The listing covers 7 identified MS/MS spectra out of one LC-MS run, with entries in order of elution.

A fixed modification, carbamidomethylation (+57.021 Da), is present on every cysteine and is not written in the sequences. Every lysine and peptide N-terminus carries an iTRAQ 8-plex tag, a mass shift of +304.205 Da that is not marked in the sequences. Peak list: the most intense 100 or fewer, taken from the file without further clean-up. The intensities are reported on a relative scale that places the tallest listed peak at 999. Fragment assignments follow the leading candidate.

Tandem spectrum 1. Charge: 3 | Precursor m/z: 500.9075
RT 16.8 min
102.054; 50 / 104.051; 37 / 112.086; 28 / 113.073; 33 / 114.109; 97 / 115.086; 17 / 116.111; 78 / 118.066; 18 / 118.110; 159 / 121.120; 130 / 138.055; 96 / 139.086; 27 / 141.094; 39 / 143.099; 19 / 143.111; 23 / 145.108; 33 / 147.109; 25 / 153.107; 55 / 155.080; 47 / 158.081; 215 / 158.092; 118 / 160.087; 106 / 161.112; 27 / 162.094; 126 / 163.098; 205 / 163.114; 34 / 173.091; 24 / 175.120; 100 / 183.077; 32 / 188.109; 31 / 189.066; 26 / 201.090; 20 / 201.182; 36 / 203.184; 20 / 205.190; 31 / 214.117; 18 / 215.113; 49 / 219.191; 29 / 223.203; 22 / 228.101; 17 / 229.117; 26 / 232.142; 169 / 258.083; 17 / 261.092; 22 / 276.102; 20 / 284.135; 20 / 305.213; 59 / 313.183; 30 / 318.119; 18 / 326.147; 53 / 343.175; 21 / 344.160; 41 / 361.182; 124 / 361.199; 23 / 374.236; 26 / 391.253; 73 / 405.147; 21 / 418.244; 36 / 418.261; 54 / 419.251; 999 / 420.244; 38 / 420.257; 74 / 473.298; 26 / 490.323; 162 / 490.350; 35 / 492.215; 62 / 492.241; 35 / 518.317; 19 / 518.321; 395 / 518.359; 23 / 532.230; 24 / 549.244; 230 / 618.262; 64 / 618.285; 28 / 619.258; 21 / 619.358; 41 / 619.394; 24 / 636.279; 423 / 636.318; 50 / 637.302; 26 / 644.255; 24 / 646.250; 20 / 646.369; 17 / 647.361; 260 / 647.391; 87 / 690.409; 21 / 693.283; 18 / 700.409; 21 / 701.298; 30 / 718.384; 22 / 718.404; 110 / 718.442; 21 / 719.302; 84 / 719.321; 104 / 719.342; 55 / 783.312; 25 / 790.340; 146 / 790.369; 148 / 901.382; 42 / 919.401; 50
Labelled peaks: 102.054 immonium E; 104.051 immonium M; 112.086 immonium R-NH3; 114.109 reporter; 116.111 reporter; 118.110 reporter; 121.120 reporter; 158.092 y_1-NH3+; 175.120 y_1+; 215.113 y_2-NH3+; 229.117 internal VE; 232.142 y_2+; 261.092 internal ME; 276.102 internal SGM; 305.213 whole tag; 343.175 y_3-H2O+; 344.160 y_3-NH3+; 361.182 y_3+; 391.253 a_1+; 405.147 internal SGME; 419.251 b_1+; 420.257 b_1+ isotope; 490.323 a_2+; 492.215 y_4+; 518.321 b_2+; 549.244 y_5+; 618.262 y_6-H2O+; 636.279 y_6+; 647.361 b_3+; 690.409 a_4+; 718.404 b_4+; 783.312 y_7+
Best match: NVEAM[+15.9949]SGMEGR
Certainty: very strong

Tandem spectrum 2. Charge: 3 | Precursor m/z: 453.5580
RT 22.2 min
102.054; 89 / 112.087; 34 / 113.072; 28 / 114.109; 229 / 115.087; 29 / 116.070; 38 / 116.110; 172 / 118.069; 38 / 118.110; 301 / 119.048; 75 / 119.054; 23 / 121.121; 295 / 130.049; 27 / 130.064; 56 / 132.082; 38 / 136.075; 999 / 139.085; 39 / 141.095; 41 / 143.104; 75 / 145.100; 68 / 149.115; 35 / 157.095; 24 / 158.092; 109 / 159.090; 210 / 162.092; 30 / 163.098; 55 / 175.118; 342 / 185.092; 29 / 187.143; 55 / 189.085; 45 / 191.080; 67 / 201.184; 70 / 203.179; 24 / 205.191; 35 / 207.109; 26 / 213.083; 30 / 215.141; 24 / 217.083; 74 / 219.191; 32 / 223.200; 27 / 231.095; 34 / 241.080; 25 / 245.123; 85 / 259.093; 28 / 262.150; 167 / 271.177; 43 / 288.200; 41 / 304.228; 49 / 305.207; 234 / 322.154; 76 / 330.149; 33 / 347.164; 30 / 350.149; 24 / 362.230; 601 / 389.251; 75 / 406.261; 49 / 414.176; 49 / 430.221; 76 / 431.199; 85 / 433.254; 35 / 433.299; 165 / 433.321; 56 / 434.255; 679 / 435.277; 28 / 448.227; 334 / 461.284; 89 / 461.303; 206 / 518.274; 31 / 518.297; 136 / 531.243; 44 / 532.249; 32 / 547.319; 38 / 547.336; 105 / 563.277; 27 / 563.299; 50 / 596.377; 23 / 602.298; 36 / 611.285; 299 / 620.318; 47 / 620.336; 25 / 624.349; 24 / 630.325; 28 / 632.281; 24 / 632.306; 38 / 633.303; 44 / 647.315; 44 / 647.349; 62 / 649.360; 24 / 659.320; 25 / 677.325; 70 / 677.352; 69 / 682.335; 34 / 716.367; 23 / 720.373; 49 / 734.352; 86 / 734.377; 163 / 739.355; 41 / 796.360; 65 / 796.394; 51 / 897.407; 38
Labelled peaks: 102.054 immonium E; 112.087 immonium R-NH3; 114.109 reporter; 116.110 reporter; 118.110 reporter; 121.121 reporter; 136.075 immonium Y; 158.092 y_1-NH3+; 159.090 immonium W; 175.118 y_1+; 245.123 y_2-NH3+; 262.150 y_2+; 322.154 internal YW-CO; 350.149 internal YW; 406.261 a_1+; 430.221 y_3-H2O+; 431.199 y_3-NH3+; 434.255 b_1+; 448.227 y_3+; 563.299 b_2+; 602.298 b_3-H2O+; 611.285 y_4+; 620.318 b_3+; 659.320 b_4-H2O+; 677.352 b_4+; 682.335 y_5+; 739.355 y_6+; 796.360 y_7+
Best match: EEGGAYWSR
Certainty: very strong

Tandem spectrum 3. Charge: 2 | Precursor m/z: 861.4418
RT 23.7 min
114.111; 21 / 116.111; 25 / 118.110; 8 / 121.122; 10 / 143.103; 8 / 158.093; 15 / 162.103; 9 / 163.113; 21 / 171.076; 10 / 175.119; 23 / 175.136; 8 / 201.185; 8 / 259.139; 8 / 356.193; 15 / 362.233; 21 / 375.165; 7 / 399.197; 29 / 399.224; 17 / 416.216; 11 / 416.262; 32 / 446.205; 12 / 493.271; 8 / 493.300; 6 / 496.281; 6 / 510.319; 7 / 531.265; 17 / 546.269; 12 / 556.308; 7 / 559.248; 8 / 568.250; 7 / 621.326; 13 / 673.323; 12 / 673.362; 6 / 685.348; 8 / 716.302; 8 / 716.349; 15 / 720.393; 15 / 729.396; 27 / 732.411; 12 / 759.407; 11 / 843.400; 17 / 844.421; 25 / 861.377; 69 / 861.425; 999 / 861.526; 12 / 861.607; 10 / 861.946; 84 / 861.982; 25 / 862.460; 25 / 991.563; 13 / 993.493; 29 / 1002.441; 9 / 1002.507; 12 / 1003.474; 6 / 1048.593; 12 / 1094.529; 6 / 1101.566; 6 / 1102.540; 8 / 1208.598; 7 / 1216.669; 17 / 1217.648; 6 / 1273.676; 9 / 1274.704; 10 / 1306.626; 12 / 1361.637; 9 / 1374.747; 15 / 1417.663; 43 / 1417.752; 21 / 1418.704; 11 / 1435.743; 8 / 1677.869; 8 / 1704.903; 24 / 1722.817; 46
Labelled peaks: 114.111 reporter; 116.111 reporter; 118.110 reporter; 121.122 reporter; 158.093 y_1-NH3+; 175.119 y_1+; 356.193 y_6-H2O++; 362.233 b_1+; 416.262 y_3+; 493.271 b_2+; 621.326 b_3+; 720.393 b_4+; 729.396 y_6+; 759.407 b_5-H2O+; 844.421 y_7+; 993.493 b_7+; 1094.529 b_8+; 1101.566 y_10+; 1306.626 b_10+
Best match: GMQVGTDTPDIQR
Certainty: very strong

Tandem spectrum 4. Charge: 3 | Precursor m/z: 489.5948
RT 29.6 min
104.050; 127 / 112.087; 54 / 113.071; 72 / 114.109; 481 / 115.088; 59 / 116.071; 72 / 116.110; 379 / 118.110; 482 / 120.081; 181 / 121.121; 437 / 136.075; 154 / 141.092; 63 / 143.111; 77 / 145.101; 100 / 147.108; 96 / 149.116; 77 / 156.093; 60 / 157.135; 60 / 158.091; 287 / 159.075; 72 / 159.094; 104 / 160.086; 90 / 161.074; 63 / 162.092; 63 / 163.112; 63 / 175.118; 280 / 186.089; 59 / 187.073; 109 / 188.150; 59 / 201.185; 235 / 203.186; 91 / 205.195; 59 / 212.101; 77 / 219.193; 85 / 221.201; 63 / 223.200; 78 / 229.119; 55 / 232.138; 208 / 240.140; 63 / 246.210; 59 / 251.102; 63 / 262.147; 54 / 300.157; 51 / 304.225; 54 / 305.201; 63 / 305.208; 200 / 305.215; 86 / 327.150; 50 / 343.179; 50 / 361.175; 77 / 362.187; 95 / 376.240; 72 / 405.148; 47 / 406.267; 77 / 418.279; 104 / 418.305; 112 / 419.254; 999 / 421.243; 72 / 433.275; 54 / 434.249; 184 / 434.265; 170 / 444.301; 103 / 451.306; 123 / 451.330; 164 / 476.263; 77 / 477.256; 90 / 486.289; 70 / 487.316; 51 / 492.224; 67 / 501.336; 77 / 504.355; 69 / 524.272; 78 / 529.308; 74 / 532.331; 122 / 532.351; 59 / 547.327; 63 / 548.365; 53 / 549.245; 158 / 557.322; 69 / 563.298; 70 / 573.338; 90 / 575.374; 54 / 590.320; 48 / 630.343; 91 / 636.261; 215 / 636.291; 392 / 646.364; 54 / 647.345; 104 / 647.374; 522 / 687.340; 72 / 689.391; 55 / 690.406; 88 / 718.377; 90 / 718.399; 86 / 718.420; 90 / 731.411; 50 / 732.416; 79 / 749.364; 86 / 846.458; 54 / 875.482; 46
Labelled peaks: 104.050 immonium M; 112.087 immonium R-NH3; 114.109 reporter; 116.110 reporter; 118.110 reporter; 121.121 reporter; 158.091 y_1-NH3+; 175.118 y_1+; 232.138 y_2+; 343.179 y_3-H2O+; 361.175 y_3+; 419.254 b_1+; 492.224 y_4+; 532.331 b_2+; 549.245 y_5+; 630.343 b_3-NH3+; 647.374 b_3+; 690.406 a_4+; 718.399 b_4+; 749.364 y_7+
Best match: NIDALSGMEGR
Certainty: strong

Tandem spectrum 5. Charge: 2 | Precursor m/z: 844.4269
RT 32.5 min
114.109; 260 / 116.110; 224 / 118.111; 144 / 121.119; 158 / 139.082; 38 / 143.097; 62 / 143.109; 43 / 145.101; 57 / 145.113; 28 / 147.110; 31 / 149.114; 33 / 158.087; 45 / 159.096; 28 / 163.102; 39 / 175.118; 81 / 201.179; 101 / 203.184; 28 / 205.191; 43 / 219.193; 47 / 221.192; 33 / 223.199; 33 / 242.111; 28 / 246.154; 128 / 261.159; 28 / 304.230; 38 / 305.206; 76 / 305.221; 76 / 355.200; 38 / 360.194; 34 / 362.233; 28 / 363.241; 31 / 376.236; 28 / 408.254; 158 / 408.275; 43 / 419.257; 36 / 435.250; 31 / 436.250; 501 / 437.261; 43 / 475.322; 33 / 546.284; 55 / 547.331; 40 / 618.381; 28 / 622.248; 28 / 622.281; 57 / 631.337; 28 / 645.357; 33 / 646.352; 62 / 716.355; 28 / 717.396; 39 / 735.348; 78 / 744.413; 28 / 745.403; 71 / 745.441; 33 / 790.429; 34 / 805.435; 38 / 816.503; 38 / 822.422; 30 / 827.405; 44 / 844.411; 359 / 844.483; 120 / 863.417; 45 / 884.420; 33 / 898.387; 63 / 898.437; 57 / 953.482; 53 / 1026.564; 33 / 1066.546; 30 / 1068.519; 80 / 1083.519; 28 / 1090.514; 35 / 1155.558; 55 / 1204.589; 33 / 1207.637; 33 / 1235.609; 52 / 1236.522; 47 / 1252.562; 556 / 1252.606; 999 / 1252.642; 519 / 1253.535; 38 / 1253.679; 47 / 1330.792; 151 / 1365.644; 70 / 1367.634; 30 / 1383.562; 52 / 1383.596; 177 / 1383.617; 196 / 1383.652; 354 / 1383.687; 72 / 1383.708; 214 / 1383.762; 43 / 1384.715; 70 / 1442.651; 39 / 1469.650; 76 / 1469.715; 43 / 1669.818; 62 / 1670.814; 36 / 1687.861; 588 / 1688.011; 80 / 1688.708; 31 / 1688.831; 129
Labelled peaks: 114.109 reporter; 116.110 reporter; 118.111 reporter; 121.119 reporter; 175.118 y_1+; 355.200 internal PSGL; 408.254 a_1+; 436.250 b_1+; 735.348 y_6+; 790.429 b_5+; 1068.519 y_9+; 1155.558 y_10+; 1252.606 y_11+; 1687.861 prec+
Best match: MPSGLYLGTCER
Certainty: very strong

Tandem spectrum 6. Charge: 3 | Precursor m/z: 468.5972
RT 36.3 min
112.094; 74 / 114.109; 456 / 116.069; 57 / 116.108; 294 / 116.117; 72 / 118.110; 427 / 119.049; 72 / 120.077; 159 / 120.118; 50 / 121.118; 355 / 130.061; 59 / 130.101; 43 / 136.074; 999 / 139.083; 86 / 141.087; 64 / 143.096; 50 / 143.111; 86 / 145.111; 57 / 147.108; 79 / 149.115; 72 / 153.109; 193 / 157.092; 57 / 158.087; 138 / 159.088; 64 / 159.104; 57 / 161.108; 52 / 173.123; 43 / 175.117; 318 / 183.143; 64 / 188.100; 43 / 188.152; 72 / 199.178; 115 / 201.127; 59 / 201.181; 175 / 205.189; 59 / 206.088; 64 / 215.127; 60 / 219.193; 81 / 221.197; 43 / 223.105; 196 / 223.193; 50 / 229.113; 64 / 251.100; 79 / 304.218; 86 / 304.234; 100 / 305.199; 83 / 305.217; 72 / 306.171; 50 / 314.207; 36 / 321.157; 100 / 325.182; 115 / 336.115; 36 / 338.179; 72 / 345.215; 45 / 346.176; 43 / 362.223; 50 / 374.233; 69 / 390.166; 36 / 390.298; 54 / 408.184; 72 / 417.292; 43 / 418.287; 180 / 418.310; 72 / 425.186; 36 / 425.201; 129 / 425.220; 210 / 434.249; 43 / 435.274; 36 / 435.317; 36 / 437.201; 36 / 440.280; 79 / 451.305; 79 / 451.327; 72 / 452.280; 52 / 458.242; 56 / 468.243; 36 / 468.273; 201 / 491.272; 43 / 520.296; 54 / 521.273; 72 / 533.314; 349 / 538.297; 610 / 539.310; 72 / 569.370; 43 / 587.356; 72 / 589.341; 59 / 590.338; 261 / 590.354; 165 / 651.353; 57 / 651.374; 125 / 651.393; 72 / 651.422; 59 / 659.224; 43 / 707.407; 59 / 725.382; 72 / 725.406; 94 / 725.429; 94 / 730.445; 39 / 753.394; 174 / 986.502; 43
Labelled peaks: 114.109 reporter; 116.108 reporter; 116.117 reporter; 118.110 reporter; 120.118 reporter; 121.118 reporter; 136.074 immonium Y; 175.117 y_1+; 314.207 internal IIS; 321.157 y_2-NH3+; 336.115 internal DGY; 338.179 y_2+; 390.298 a_1+; 408.184 y_3-NH3+; 418.287 b_1+; 425.220 y_3+; 520.296 y_4-H2O+; 521.273 y_4-NH3+; 533.314 b_2+; 538.297 y_4+; 590.338 b_3+; 651.374 y_5+; 725.406 a_4+; 753.394 b_4+; 986.502 y_8+
Best match: IDGYIISYR
Certainty: very strong

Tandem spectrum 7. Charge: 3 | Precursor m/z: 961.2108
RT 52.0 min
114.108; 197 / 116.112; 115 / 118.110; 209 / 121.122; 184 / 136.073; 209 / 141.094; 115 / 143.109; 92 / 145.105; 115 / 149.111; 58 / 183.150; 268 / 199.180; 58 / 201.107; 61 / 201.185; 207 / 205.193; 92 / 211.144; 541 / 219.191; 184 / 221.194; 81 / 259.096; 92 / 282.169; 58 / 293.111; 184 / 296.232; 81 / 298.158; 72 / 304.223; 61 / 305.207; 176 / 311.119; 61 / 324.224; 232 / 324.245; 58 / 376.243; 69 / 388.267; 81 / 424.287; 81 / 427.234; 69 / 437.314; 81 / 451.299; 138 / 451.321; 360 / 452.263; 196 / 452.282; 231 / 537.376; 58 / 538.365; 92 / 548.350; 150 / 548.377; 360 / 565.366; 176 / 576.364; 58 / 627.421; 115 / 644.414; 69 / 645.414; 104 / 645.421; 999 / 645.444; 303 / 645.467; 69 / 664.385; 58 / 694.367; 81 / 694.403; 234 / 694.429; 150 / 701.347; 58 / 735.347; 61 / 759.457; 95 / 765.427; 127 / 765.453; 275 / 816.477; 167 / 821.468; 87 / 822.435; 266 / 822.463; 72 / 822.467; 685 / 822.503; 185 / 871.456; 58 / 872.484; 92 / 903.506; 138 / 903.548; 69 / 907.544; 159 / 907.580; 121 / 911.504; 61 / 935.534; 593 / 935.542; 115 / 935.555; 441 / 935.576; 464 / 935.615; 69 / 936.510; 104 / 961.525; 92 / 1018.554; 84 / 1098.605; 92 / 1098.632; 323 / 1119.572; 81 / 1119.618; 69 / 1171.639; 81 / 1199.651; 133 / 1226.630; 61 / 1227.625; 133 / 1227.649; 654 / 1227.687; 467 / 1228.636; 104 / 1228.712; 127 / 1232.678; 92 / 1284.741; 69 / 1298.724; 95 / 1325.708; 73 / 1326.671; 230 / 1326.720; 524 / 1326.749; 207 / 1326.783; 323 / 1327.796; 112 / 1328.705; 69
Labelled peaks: 114.108 reporter; 116.112 reporter; 118.110 reporter; 121.122 reporter; 424.287 a_1+; 437.314 internal PIII; 451.321 y_1+; 452.263 y_6++; 452.282 b_1+; 537.376 a_2+; 548.377 y_2+; 565.366 b_2+; 645.421 y_3+; 664.385 y_10-H2O++; 694.403 b_3+; 759.457 y_4+; 765.453 b_4+; 816.477 y_5+; 822.467 b_5+; 903.506 y_6+; 935.555 b_6+; 1018.554 y_7+; 1098.605 b_7+; 1119.572 y_8+; 1227.649 b_8+; 1232.678 y_9+; 1298.724 a_9+; 1326.720 b_9+
Best match: FLEAGIYEVPIIITDSGNPPK
Certainty: very strong

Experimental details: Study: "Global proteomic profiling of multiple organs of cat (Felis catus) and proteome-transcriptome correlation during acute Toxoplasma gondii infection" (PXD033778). Sample from Felis catus. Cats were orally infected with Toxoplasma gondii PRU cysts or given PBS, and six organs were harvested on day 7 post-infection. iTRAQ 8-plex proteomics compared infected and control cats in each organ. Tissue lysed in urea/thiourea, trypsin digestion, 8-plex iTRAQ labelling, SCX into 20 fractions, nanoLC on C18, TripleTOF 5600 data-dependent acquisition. The sample was digested using trypsin. Note that the instrument was TripleTOF 5600.